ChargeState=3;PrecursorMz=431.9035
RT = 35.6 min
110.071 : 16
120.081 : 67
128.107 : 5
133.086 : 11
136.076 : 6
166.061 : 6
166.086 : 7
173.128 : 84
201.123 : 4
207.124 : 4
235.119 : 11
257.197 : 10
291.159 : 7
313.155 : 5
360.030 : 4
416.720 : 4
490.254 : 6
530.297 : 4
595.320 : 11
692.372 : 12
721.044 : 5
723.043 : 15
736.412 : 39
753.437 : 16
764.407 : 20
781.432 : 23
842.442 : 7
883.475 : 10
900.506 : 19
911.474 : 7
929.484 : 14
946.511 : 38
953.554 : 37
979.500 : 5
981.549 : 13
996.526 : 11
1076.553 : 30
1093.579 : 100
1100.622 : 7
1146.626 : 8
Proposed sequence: SLPHRRPHFF
P(correct): 0.90
Other candidates: n/a
Intensity explained: 62%
Bonds covered: 4 of 9
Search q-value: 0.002
Source protein: Clusterin (CLU, P10909)
Residues: 210-219
Species: Homo sapiens
Order taken from the database: S1-L2, H4-H8
Assigned peaks: 1093.579 y8; 173.128 a2; 120.081 immonium F; 953.554 a8; 1076.553 y8-NH3; 781.432 int. PHRRPH; 110.071 immonium H; 981.549 b8; 235.119 int. PH; 595.320 y9-NH3^2; 996.526 y7; 166.086 y1; 842.442 y6-NH3; 490.254 y7-NH3^2; 979.500 y7-NH3; 313.155 y2; 201.123 b2; 207.124 int. PH-CO

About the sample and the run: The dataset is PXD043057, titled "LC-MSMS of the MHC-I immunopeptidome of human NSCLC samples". The biological source of the sample is Homo sapiens. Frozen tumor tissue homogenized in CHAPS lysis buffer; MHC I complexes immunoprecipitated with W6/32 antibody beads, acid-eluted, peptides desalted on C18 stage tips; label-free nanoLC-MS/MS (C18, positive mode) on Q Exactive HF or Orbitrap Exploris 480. Enzyme field: none; sample not digested.